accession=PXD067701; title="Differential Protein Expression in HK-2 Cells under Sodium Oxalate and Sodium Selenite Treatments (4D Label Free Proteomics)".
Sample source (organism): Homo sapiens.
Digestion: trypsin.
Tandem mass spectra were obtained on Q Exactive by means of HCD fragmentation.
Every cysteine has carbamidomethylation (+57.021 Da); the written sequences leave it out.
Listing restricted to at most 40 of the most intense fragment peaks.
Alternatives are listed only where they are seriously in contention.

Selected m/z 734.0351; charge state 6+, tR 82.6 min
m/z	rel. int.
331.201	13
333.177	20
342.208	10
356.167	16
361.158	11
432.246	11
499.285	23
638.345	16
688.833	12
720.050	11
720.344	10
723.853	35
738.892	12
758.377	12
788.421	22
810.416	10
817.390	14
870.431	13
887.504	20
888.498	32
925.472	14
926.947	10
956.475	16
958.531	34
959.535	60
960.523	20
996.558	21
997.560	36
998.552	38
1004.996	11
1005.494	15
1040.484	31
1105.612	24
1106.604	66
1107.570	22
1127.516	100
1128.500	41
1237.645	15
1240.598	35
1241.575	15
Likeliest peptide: unidentified
Neutral mass: 4398.167 Da